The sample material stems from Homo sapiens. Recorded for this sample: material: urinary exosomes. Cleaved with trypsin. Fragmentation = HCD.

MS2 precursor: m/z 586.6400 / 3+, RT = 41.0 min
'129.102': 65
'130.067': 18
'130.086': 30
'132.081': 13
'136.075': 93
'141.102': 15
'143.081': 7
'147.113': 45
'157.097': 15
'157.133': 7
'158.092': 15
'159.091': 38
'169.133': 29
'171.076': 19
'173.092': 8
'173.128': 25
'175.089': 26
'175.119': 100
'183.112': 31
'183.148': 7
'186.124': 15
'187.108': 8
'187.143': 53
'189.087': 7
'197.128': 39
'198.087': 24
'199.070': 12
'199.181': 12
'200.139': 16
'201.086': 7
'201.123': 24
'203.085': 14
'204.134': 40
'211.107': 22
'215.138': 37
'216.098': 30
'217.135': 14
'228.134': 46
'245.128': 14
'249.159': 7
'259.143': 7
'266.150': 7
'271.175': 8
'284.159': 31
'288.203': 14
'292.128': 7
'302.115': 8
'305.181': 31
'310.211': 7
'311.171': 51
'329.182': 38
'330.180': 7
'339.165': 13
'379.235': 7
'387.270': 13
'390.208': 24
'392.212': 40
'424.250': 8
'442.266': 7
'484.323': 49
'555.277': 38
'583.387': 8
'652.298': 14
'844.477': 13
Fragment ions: y1 +K at 147.113, y2 +G at 204.134, y3 +T at 305.181, y4 +S at 392.212, y5 +Y at 555.277, b2 +LN at 228.134, b3 +T at 329.182, b4 +I at 442.266, y1-H2O at 129.102, y1-NH3 at 130.086, y2-H2O at 186.124, y2-NH3 at 187.108, b2-NH3 at 211.107, b3-H2O at 311.171, a2 at 200.139, imm(Y) at 136.075
Hits:
1) LNTILNTMSTIYSTGK at M+1, likely, 70%
2) LNTILN(deam)TMSTIYSTGK, unlikely, 20%
Either deamidation, or the instrument picked a heavier isotope.
From protein: Angiotensin-converting enzyme 2 (ACE2, Q9BYF1); Taxon: Homo sapiens; Observed mass: 1756.898 Da (M+1 peak)